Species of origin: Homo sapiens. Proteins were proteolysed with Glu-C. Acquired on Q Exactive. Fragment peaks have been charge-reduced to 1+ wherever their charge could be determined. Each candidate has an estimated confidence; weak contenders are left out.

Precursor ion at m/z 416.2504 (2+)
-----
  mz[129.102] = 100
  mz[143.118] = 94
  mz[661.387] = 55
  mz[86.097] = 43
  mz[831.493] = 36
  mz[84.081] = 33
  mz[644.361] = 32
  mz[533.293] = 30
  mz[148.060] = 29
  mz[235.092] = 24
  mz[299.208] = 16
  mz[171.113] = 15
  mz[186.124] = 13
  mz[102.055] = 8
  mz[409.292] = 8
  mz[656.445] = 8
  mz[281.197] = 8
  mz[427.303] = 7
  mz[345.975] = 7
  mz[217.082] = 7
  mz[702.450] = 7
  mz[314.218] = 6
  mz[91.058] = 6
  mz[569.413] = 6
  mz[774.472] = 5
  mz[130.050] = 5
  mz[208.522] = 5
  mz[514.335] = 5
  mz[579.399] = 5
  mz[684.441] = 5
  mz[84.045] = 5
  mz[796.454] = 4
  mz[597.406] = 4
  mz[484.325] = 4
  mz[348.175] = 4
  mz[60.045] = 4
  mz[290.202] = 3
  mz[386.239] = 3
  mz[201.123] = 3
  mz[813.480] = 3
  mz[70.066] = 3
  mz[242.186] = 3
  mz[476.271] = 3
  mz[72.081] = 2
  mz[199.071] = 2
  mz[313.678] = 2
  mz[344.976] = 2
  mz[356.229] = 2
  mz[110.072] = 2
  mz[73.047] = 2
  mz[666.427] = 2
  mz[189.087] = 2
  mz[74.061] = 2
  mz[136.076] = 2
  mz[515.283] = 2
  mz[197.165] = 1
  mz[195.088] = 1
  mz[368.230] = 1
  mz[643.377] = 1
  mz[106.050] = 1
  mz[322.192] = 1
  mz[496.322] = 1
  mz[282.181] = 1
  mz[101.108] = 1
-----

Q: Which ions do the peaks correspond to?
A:
148.060,y1
235.092,y2
348.175,y3
476.271,y4
533.293,y5
661.387,y6
774.472,y7
171.113,b2
299.208,b3
356.229,b4
484.325,b5
597.406,b6
684.441,b7
130.050,y1-H2O
217.082,y2-H2O
515.283,y5-H2O
643.377,y6-H2O
644.361,y6-NH3
322.192,y6-H2O^2
281.197,b3-H2O
282.181,b3-NH3
579.399,b6-H2O
290.202,b6-H2O^2
666.427,b7-H2O
143.118,a2
569.413,a6
656.445,a7
831.493,precursor
186.124,internal KG
201.123,internal IS
242.186,internal LK
314.218,internal KGK
386.239,internal GKIS
427.303,internal LKGK
60.045,immonium S
84.045,immonium E-H2O
84.081,immonium K-NH3
86.097,immonium L/I
101.108,immonium K
102.055,immonium E

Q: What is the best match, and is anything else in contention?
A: GLKGKISE (99%)

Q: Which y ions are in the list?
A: y1, y2, y3, y4, y5, y6 and y7.

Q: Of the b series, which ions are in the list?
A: b2, b3, b4, b5, b6 and b7.

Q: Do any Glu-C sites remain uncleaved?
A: No.

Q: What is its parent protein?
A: Heat shock 70 kDa protein 1-like (HSPA1L, P34931), residues 559 to 566; the same sequence is also encoded elsewhere (other genes: 1).